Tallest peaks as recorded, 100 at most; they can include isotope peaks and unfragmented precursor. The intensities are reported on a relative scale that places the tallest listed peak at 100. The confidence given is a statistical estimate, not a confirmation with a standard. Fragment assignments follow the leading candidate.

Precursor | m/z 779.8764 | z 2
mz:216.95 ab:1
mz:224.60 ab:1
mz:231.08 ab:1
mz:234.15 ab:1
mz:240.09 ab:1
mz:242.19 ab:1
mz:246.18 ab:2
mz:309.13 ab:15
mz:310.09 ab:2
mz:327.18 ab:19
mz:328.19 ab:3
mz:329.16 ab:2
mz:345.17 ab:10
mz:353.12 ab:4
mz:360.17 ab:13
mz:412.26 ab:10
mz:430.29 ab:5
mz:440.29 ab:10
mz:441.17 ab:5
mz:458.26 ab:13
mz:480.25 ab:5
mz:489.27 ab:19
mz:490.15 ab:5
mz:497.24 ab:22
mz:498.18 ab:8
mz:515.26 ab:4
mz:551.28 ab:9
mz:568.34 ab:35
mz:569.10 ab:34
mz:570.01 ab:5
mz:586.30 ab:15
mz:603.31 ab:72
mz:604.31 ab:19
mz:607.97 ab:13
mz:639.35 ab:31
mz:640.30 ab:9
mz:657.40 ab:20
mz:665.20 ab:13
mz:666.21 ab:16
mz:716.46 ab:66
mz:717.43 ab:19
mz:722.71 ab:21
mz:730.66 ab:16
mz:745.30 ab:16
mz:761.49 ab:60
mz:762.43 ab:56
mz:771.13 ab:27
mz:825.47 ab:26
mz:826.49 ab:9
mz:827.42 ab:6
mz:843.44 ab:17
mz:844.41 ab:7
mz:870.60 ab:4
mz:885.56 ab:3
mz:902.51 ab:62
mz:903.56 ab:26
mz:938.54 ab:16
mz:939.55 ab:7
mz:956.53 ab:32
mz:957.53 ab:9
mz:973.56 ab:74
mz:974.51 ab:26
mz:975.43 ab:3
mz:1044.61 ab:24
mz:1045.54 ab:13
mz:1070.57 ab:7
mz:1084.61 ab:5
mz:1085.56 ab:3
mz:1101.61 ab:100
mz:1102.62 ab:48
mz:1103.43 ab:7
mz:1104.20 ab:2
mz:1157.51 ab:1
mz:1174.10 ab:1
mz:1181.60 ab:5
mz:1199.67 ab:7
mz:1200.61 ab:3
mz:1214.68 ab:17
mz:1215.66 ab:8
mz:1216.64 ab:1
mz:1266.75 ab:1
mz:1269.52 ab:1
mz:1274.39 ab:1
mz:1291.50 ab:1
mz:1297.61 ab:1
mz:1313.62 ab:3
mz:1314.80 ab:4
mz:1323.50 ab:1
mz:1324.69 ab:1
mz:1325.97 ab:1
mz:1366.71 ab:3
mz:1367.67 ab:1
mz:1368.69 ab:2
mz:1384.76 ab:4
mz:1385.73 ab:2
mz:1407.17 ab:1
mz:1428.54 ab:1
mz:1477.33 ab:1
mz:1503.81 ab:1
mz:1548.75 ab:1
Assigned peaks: y(2) +AR at 246.18 | y(3) +N at 360.17 | y(4) +E at 489.27 | y(5) +N at 603.31 | y(6) +L at 716.46 | y(7) +E(cam) at 902.51 | y(8) +A at 973.56 | y(9) +A at 1044.61 | y(10) +G at 1101.61 | y(10)^2 at 551.28 | y(11) +I at 1214.68 | y(11)^2 at 607.97 | b(3) +ESQ at 345.17 | b(4) +I at 458.26 | b(5) +G at 515.26 | b(7) +AA at 657.40 | b(8) +E(cam) at 843.44 | b(9) +L at 956.53 | b(10) +N at 1070.57 | b(11) +E at 1199.67 | b(12) +N at 1313.62 | b(13) +A at 1384.76 | y(7)-NH3 at 885.56 | y(10)-NH3 at 1084.61 | y(12)-H2O at 1324.69 | b(3)-H2O at 327.18 | b(4)-H2O at 440.29 | b(5)-H2O at 497.24 | b(6)-H2O at 568.34 | b(7)-H2O at 639.35 | b(8)-H2O at 825.47 | b(9)-H2O at 938.54 | b(11)-H2O at 1181.60 | b(13)-H2O at 1366.71 | a(4) at 430.29 | b(6) or y(5)-NH3 at 586.30 | p-H2O^2 at 771.13 | y(4) 13C at 490.15 | y(5) 13C at 604.31 | b(7)-H2O 13C at 640.30 | y(6) 13C at 717.43 | b(8)-H2O 13C at 826.49 | b(8) 13C at 844.41 | y(7) 13C at 903.56 | b(9) 13C at 957.53 | y(8) 13C at 974.51 | y(9) 13C at 1045.54 | y(10)-NH3 13C at 1085.56 | y(10) 13C at 1102.62 | b(11) 13C at 1200.61 | y(11) 13C at 1215.66 | b(13) 13C at 1385.73
First choice: ESQIGAAE(cam)LNENAR - 90%
Modifications: carbamidomethylation on E8; Molecular formula: C62H103N21O26; Theoretical neutral mass: 1557.7383 Da; Precursor mass error: -0.0 ppm; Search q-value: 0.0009; From protein: Transcription regulatory protein SNF12 (SNF12, P53628); Location: 458-471; Protein's organism: Saccharomyces cerevisiae; Precursor neutral mass: 1557.738 Da; Order not shown by the fragments: E1-Q3

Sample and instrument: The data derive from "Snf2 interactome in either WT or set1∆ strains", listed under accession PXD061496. Taxon: Saccharomyces cerevisiae. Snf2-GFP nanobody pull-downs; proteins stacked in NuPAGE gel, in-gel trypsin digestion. Conditions of this sample: material: Snf2-GFP affinity purification; extract: GFP nanobody pull-down, in-gel trypsin digest. The enzyme used for digestion was trypsin. MS instrument: Orbitrap Fusion. Fragment masses are of low resolution, good to about 0.5 m/z.